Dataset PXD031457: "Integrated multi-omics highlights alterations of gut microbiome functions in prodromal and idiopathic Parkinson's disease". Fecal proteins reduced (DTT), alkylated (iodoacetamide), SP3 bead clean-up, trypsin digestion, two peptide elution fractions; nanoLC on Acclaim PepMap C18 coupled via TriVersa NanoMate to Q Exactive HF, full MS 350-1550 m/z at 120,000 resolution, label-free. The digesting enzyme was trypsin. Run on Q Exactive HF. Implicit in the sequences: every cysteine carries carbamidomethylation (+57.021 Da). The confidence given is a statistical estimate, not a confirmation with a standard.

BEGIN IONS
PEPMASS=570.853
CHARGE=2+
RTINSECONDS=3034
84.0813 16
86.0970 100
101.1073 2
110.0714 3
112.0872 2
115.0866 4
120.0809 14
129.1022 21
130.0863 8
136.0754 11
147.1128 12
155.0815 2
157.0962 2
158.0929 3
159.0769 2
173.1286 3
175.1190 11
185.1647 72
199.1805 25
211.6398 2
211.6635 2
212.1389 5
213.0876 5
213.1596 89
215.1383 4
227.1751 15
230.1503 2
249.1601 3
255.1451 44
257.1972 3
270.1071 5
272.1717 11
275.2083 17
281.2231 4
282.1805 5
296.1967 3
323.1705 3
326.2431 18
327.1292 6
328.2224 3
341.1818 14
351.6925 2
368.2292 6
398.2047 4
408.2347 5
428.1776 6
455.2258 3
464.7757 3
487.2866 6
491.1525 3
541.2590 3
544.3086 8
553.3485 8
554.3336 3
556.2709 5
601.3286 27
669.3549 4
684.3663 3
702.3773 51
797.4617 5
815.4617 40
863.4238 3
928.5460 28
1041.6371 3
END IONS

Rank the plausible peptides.
#1 VLILTGGPDKK (confidence 99%)

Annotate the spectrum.
86.0970 [Imm-L/I] | 213.1596 [b2] | 185.1647 [a2] | 702.3773 [y7] | 815.4617 [y8] | 928.5460 [y9] | 601.3286 [y6] | 199.1805 [int(LI-CO)] | 129.1022 [y1-H2O] | 326.2431 [b3] | 275.2083 [y2] | 84.0813 [Imm-K-NH3] | 227.1751 [int(LI)] | 341.1818 [int(PDK)] | 147.1128 [y1] | 544.3086 [y5] | 130.0863 [y1-NH3] | 327.1292 [int(GGPD)] | 487.2866 [y4] | 213.0876 [int(PD)] | 270.1071 [int(GPD)] | 408.2347 [y8²⁺] | 215.1383 [int(LT)] | 398.2047 [int(GPDK)] | 464.7757 [y9²⁺] | 684.3663 [y7-H2O] | 1041.6371 [y10] | 257.1972 [y2-H2O] | 328.2224 [int(ILT)] | 159.0769 [int(TG)] | 155.0815 [int(GP)] | 351.6925 [y7²⁺] | 101.1073 [Imm-K]